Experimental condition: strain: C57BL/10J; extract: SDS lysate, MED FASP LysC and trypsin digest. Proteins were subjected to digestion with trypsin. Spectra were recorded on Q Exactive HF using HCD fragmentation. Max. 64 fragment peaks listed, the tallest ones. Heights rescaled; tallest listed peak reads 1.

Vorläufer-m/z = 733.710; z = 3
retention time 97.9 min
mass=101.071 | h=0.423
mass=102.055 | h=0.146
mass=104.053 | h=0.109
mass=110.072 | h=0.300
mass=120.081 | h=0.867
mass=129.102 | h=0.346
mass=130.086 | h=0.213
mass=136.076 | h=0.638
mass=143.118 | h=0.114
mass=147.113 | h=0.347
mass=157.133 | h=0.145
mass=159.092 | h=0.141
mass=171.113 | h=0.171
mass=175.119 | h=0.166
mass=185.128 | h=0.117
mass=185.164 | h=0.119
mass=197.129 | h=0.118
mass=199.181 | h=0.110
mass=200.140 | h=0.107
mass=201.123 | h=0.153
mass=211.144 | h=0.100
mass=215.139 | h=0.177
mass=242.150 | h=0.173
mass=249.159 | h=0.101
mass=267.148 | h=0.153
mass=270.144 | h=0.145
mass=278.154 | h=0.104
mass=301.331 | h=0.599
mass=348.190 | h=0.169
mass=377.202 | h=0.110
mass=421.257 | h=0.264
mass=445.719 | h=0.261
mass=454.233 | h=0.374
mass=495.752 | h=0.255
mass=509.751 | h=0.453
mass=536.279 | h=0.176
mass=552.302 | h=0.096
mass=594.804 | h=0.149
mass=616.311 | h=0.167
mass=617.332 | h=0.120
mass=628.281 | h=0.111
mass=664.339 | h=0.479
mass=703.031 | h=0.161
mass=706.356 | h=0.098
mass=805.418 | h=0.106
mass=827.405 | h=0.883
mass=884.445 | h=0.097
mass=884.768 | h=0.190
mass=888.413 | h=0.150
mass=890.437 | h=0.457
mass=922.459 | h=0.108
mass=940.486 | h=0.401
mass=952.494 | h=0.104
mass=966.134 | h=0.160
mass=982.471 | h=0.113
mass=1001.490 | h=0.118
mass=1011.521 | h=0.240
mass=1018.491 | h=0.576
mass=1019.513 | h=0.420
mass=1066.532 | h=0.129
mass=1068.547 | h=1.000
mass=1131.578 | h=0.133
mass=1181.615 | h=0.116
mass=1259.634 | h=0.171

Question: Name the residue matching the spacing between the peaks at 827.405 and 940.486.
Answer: The difference is 113.081, which corresponds to leucine or isoleucine (L/I), residue mass 113.084.

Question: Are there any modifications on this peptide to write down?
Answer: No modification to report.

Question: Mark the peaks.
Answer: {"175.119": "y1", "421.257": "y3", "536.279": "y4", "664.339": "y5", "827.405": "y6", "940.486": "y7", "1011.521": "y8", "1068.547": "y9", "1181.615": "y10", "617.332": "b5", "890.437": "b8", "445.719": "b8++", "1018.491": "b9", "509.751": "b9++", "1131.578": "b10", "594.804": "b11++", "1259.634": "b12", "143.118": "int LG-CO", "157.133": "int AL-CO", "171.113": "int LG", "185.128": "int AL", "197.129": "int IT-H2O", "215.139": "int IT", "242.150": "int QL", "348.190": "int ALY", "101.071": "imm. Q", "120.081": "imm. F", "136.076": "imm. Y"}

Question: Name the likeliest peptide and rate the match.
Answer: PSRYITGDQLGALYQDFVR [99%]

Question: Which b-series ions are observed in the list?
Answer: b5, b8, b9, b10, b11 and b12.

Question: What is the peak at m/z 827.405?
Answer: What appears at m/z 827.405 is y6, namely the last 6 residues (YQDFVR), charge 1+.

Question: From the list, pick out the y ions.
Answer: y1, y3, y4, y5, y6, y7, y8, y9 and y10.